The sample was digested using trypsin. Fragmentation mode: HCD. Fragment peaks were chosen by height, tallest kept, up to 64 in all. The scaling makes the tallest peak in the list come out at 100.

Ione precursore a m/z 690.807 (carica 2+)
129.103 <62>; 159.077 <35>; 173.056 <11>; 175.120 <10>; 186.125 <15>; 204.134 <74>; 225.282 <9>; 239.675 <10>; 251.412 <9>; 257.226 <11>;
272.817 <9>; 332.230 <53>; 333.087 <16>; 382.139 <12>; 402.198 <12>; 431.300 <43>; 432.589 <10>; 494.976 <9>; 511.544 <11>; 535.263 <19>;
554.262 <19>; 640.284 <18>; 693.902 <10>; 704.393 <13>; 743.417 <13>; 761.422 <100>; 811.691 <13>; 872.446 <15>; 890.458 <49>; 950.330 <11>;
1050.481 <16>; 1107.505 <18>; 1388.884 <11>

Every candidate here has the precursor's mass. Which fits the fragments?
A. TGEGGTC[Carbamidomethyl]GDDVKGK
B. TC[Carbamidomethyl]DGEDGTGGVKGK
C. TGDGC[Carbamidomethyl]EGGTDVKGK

Candidate C: TGDGC[Carbamidomethyl]EGGTDVKGK.

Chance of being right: 0.99
Annotated peaks:
mz,ion
129.103,y1-H2O+
159.077,b2+
173.056,internal GD
186.125,y2-H2O+
204.134,y2+
332.230,y3+
333.087,internal DGC[Carbamidomethyl]
431.300,y4+
554.262,y11++
640.284,y13++
704.393,y7+
743.417,y8-H2O+
761.422,y8+
872.446,y9-H2O+
890.458,y9+
950.330,b10+
1050.481,y10+
1107.505,y11+